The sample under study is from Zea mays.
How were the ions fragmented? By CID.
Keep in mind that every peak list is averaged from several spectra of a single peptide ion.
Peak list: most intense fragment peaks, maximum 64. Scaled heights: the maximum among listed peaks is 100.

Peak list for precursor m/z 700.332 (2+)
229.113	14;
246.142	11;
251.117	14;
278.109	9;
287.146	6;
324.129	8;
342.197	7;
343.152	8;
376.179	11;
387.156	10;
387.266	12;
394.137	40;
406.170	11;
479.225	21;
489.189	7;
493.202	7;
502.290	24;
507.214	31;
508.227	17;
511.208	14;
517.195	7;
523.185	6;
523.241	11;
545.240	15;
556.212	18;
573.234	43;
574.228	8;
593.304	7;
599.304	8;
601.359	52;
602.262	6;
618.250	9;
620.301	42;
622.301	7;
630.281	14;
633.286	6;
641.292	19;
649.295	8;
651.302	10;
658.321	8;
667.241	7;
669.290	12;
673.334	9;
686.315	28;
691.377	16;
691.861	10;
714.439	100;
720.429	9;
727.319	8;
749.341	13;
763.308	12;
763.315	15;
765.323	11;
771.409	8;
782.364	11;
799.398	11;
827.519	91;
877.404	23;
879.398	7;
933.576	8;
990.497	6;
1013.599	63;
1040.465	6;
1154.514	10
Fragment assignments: {"y2": 246.142, "y4": 523.241, "y5": 651.302, "b3": 394.137, "b4": 507.214, "b5": 620.301, "b6": 749.341, "b7": 877.404, "b8": 1040.465, "b9": 1154.514, "y2-NH3": 229.113, "y3-NH3": 343.152, "y6-NH3": 763.315, "a2": 251.117, "a4": 479.225, "int(DLI)": 342.197, "int(FDL)": 376.179, "int(QYN)": 406.170}
Interpretation: MFDLIEQYNLN 0.99
Modifications: none | Chemical formula: C63H94N14O20S | Calculated monoisotopic mass: 1398.6490 Da | Explained intensity: 28% | Protein: Sucrose synthase 2 (SUS1, P49036) | Location: 632-642